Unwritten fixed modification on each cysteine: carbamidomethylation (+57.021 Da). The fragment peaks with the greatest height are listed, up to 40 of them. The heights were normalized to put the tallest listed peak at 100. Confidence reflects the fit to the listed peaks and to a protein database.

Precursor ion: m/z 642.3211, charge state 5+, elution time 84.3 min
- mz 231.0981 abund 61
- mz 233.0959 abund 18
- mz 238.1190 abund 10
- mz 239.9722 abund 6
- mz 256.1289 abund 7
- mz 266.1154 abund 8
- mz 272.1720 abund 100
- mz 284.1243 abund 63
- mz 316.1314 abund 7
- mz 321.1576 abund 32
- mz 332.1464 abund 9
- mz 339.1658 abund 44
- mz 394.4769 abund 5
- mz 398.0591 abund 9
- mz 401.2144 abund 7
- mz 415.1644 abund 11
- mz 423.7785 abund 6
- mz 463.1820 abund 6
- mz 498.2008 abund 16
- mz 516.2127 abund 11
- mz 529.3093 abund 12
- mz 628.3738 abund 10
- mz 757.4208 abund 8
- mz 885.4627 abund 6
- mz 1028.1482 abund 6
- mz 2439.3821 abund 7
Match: (pyro)-QATMTETPTWHRPLQCSSVKQEVKEPR (0.90)
Modifications: cyclisation to pyroglutamate on the N-terminus | Bond coverage: 8 of 26 | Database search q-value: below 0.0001 | From protein: C2H2-type domain-containing protein (LtaPh_2903700, A0A640KKP7) | Order taken from the database: Q1-T3, E6-Q21, P26-R27
Fragment matches:
- mz 231.0981 abund 61 (int TE)
- mz 233.0959 abund 18 (int TM)
- mz 238.1190 abund 10 (?)
- mz 239.9722 abund 6 (?)
- mz 256.1289 abund 7 (a3)
- mz 266.1154 abund 8 (b3-18)
- mz 272.1720 abund 100 (y2)
- mz 284.1243 abund 63 (b3)
- mz 316.1314 abund 7 (?)
- mz 321.1576 abund 32 (?)
- mz 332.1464 abund 9 (int TET)
- mz 339.1658 abund 44 (?)
- mz 394.4769 abund 5 (?)
- mz 398.0591 abund 9 (?)
- mz 401.2144 abund 7 (y3)
- mz 415.1644 abund 11 (b4)
- mz 423.7785 abund 6 (?)
- mz 463.1820 abund 6 (int TMTE)
- mz 498.2008 abund 16 (b5-18)
- mz 516.2127 abund 11 (b5)
- mz 529.3093 abund 12 (y4)
- mz 628.3738 abund 10 (y5)
- mz 757.4208 abund 8 (y6)
- mz 885.4627 abund 6 (?)
- mz 1028.1482 abund 6 (?)
- mz 2439.3821 abund 7 (?)

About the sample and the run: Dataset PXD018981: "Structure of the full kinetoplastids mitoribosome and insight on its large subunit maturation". Organisms in this study: Leishmania tarentolae and Trypanosoma cruzi cruzi. The digestion used trypsin. The mass spectrometer used for acquisition was Q Exactive.